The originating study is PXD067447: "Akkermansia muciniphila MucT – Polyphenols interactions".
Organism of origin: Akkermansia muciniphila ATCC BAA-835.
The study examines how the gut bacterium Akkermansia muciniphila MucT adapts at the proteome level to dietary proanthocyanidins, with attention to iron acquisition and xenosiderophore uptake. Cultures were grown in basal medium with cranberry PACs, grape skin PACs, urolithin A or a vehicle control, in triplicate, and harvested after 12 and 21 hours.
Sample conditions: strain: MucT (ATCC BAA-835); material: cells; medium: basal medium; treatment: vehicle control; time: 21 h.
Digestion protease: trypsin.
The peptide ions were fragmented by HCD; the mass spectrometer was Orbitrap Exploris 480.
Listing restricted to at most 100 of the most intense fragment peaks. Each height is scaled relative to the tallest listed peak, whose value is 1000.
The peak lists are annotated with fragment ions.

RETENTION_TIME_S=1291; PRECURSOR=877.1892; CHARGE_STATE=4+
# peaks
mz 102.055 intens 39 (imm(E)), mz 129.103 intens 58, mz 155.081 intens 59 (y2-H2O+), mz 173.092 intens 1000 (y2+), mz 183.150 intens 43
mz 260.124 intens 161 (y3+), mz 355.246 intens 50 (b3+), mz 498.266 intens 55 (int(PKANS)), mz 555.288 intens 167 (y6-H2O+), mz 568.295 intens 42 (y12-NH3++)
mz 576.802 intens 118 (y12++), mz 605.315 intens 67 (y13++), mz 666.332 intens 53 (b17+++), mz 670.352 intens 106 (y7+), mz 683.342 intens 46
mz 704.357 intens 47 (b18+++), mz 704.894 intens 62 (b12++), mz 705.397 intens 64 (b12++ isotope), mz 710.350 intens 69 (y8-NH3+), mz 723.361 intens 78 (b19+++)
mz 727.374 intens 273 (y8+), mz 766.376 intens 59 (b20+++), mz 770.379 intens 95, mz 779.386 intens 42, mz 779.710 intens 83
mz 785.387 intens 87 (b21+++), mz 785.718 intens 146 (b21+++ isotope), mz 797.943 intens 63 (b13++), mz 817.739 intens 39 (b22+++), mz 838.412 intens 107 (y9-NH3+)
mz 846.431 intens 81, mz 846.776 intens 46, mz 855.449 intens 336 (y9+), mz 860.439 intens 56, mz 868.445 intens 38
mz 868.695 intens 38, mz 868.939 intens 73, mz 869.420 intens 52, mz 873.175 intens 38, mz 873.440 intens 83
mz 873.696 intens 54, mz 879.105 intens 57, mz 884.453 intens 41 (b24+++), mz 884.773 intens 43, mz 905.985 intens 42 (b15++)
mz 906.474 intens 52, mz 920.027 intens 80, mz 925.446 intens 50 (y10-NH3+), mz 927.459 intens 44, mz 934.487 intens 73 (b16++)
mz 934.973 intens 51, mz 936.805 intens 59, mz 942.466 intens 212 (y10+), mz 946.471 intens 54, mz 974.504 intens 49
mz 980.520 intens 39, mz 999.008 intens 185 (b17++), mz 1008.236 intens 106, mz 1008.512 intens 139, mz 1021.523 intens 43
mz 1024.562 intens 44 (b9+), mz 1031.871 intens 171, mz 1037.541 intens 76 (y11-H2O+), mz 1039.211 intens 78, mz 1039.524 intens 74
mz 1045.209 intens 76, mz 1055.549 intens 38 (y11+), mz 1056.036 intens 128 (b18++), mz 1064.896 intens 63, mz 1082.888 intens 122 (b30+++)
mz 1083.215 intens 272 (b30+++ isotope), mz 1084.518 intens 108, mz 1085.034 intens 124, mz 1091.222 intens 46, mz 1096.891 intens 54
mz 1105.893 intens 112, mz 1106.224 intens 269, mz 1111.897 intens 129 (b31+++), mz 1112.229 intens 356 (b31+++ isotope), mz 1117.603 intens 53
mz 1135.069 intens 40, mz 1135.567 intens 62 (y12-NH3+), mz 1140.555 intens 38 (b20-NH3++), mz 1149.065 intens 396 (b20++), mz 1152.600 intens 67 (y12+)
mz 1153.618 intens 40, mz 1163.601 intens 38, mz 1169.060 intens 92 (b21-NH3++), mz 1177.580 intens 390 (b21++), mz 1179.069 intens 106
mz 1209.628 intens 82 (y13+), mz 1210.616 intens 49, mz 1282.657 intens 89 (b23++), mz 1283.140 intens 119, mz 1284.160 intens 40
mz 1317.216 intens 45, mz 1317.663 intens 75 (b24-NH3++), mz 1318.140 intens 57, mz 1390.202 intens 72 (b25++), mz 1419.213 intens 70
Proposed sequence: VVRPVTEKDREVWDTGENGEGPLSQGPKANSPG
P(correct): 99%
Modifications: none
Molecular formula: C149H237N45O53
Calculated mass: 3504.7233 Da
Error: +1.2 ppm
Backbone bonds with an ion: 18 of 32
Source protein: Acetyltransferase (Amuc_0384, B2UNB1)
Position in protein: 181-213
Protein's organism: Akkermansia muciniphila
Measured neutral mass: 3504.728 Da
Residues the ladder does not order: V1-R3, P4-D9, R10-V12, D14-T15, P27-N30, P32-G33